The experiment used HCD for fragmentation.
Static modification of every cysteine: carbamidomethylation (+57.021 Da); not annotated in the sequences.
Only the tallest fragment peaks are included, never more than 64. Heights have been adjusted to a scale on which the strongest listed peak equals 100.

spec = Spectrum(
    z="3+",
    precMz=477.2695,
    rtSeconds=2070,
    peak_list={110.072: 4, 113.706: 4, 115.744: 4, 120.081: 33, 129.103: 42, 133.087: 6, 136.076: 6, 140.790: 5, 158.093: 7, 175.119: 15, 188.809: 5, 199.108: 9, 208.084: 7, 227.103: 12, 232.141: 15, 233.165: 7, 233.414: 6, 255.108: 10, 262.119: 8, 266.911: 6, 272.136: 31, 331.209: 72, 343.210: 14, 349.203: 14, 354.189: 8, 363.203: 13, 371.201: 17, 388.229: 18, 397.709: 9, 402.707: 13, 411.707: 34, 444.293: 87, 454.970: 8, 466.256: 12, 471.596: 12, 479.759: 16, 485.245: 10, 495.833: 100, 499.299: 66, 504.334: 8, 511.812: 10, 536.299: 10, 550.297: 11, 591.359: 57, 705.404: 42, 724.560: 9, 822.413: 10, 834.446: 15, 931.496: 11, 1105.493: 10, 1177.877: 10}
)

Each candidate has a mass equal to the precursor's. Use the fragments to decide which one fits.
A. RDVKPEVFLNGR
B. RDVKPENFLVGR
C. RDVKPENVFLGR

Answer: B

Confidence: secure, 99%
Peak identities:
ion	m/z
Imm-F	120.081
y1-NH3	158.093
y1	175.119
internal PE-CO	199.108
internal PE	227.103
y2	232.141
b2-NH3	255.108
internal NF	262.119
b2	272.136
y3	331.209
a3	343.210
b6 2+	363.203
b3	371.201
b7-NH3 2+	411.707
y4	444.293
y8 2+	466.256
parent-NH3 3+	471.596
b8-NH3 2+	485.245
b4	499.299
b9 2+	550.297
y5	591.359
y6	705.404
b7-NH3	822.413
y7	834.446
y8	931.496